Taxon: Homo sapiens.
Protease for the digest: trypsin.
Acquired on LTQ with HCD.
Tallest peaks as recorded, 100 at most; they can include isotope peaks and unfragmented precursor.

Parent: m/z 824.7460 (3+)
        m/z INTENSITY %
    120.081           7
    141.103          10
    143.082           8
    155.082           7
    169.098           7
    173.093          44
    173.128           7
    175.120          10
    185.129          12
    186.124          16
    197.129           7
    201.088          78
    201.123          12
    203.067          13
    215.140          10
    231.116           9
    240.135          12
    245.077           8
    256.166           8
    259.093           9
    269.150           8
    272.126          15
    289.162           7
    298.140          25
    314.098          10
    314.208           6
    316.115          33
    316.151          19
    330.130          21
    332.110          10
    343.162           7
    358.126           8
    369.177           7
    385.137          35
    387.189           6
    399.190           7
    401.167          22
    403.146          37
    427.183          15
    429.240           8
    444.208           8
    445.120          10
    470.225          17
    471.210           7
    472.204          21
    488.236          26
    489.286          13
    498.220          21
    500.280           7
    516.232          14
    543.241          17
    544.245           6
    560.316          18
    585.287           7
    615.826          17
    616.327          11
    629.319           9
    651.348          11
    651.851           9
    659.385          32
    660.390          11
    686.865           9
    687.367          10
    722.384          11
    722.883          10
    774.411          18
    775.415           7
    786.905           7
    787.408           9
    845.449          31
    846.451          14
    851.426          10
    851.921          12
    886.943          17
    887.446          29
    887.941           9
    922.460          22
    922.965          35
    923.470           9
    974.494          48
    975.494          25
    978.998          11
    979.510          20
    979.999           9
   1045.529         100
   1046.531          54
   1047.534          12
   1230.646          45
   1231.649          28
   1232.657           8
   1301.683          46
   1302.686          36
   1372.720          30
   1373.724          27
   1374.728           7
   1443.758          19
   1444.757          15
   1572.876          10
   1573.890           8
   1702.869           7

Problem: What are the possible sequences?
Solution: {"AEDSLLAAEEAAAK[Carbamidomethyl]AEADVASLNR": "highly likely, 90%"}

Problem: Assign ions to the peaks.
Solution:
1045.529 y10
201.088 b2
1046.531 y10 13C
974.494 y9
1301.683 y12
1230.646 y11
173.093 a2
403.146 b4
1302.686 y12 13C
922.965 y18 2+ 13C
385.137 b4-H2O
316.115 b3
659.385 y6
845.449 y8
1372.720 y13
887.446 y17 2+ 13C
1231.649 y11 13C
1373.724 y13 13C
488.236 a5
298.140 DSL-H2O internal
975.494 y9 13C
401.167 AAEE internal
922.460 y18 2+
498.220 b5-H2O
330.130 AEE internal
316.151 DSL internal
1443.758 y14
774.411 y7
560.316 y5
886.943 y17 2+
615.826 y11 2+
272.126 AAE internal
1444.757 y14 13C
516.232 b5
846.451 y8 13C
203.067 DS internal
1047.534 y10 13C2
185.129 LA internal
201.123 SL internal
851.921 y16 2+ 13C
978.998 y19 2+
722.384 y14 2+
651.348 y12 2+
660.390 y6 13C
616.327 y11 2+ 13C
175.120 y1
332.110 EDS internal
851.426 y16 2+
314.098 EDS-H2O internal
722.883 y14 2+ 13C
687.367 y13 2+ 13C
651.851 y12 2+ 13C
629.319 b6
923.470 y18 2+ 13C2
259.093 EE internal
686.865 y13 2+
787.408 y15 2+ 13C
887.941 y17 2+ 13C2
256.166 LAA internal
1232.657 y11 13C2
245.077 ED internal
143.082 AA internal
173.128 SL-CO internal
786.905 y15 2+
343.162 EAAA internal
1374.728 y13 13C2
775.415 y7 13C
289.162 y2
314.208 SLL internal

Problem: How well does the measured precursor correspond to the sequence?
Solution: Calculated m/z 824.7453 implies an error of +0.9 ppm.

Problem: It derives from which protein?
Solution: Isoform 6 of Tropomyosin alpha-1 chain (TPM1, P09493-6), residues 67 to 90.

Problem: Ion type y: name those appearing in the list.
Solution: y1, y2, y5, y6, y7, y8, y9, y10, y11, y12, y13, y14, y15, y16, y17, y18 and y19.